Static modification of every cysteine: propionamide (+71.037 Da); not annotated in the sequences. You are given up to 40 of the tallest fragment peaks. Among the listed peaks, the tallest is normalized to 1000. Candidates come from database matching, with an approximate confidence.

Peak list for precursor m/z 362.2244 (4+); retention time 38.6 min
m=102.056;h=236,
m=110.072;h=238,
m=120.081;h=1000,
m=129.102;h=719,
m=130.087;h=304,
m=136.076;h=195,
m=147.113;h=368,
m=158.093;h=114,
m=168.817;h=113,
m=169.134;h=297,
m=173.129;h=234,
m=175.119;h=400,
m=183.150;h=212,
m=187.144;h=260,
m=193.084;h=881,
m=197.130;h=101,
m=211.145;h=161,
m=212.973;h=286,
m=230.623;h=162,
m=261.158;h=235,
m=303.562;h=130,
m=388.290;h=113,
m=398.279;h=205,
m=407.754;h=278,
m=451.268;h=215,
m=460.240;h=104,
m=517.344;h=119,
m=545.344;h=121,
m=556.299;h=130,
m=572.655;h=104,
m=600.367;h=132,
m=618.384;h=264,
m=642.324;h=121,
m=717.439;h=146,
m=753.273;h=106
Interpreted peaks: y_1 +K 147.113, y_3 +LK 388.290, y_4 +E 517.344, y_5 +T 618.384, y_6 +V 717.439, y_7 2+ +P 407.754, y_8 2+ +S 451.268, b_4 398.279, b_5 +F 545.344, y_1-H2O 129.102, y_1-NH3 130.087, y_5-H2O 600.367, b_2-NH3 211.145, imm E 102.056, imm F 120.081
Sequence: KVVAFSPVTELKK (near certain)
Formula: C68H116N16O18; Mass error: +2.2 ppm; Intensity explained: 50%; Source protein: ATP-dependent 6-phosphofructokinase, liver type (PFKL, A1A4J1); Residues: 715-727; Neutral mass: 1444.868 Da; Order not shown by the fragments: K1-A4, L11-K12

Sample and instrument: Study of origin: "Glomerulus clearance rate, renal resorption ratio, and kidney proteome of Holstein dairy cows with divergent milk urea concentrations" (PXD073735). This sample is of Bos taurus origin. Sample conditions: strain: German Holstein; material: kidney cortex and medulla; medium: total mixed ration, 15% crude protein. Proteolysis: trypsin. The instrument used was Q Exactive HF.